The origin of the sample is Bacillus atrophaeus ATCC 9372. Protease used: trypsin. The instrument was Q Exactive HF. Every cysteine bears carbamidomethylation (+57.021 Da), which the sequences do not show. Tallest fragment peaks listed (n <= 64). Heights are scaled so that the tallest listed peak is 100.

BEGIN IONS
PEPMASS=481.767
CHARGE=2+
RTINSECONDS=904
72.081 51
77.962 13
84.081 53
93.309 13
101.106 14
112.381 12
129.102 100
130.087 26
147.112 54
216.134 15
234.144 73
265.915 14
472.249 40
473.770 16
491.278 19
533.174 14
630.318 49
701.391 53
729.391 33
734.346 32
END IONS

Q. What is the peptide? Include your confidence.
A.
1. RLSDASVSK 99%

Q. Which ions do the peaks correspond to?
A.
72.081,Imm-V
84.081,Imm-K-NH3
101.106,Imm-K
129.102,y1-H2O
130.087,y1-NH3
147.112,y1
216.134,y2-H2O
234.144,y2
472.249,b4
491.278,y5
630.318,b6
701.391,a7
729.391,b7

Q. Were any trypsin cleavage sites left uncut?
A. Yes; the enzyme missed 1, after R1.

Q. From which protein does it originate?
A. Small ribosomal subunit protein uS3 (rpsC, A0ABM5M3U0), residues 45 to 53.

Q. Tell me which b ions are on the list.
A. b4, b6 and b7.

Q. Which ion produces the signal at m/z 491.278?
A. At m/z 491.278 the ion is y5, which denotes the last 5 residues (ASVSK), charge 1+.